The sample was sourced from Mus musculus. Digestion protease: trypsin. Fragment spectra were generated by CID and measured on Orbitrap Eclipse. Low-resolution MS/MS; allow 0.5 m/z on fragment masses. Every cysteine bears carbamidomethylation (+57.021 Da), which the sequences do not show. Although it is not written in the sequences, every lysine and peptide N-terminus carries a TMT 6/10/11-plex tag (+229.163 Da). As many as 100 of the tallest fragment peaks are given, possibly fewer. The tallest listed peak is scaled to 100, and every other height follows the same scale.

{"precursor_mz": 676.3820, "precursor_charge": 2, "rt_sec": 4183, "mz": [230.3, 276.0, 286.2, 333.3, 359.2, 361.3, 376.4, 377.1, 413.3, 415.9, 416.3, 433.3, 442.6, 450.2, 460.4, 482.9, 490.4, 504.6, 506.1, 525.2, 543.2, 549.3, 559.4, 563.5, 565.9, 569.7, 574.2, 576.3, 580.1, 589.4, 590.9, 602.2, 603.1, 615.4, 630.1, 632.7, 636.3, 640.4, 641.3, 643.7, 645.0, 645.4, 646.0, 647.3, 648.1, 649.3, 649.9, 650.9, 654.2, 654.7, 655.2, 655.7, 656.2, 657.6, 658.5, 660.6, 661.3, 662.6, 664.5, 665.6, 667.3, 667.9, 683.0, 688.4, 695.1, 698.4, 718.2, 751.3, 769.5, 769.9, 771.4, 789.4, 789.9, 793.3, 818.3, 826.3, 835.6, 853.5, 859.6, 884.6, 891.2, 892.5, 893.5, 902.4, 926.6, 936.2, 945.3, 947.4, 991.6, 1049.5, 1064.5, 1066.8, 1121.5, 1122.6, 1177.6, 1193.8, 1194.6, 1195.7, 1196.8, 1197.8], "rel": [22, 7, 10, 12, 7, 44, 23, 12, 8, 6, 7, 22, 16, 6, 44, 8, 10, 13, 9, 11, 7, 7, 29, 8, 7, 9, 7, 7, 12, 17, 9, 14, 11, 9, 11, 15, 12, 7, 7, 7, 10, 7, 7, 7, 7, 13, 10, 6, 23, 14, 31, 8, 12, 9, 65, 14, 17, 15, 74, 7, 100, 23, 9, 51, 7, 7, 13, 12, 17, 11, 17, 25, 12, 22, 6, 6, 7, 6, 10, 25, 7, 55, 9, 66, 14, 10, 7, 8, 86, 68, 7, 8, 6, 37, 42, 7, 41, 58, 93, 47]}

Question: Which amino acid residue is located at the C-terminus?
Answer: The residue is arginine (R).

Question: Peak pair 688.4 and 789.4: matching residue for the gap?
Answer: Gap of 101.0 observed, consistent with residue mass 101.0 for threonine (T).

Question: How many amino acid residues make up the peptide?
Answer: The peptide is 9 residues long.

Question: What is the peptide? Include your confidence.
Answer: MVVETLFQR (99%)

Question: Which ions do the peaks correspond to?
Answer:
y3: 450.2
y4: 563.5
y5: 664.5
y6: 793.3
y7: 892.5
y8: 991.6
b1: 361.3
b2: 460.4
b3: 559.4
b4: 688.4
b5: 789.4
b6: 902.4
b7: 1049.5
b8: 1177.6
y2-NH3: 286.2
y3-NH3: 433.3
y5-NH3: 647.3
b5-H2O: 771.4
b6-H2O: 884.6
parent-H2O++: 667.3
y5 M+1: 665.6
y7 M+1: 893.5

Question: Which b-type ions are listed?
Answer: b1, b2, b3, b4, b5, b6, b7 and b8.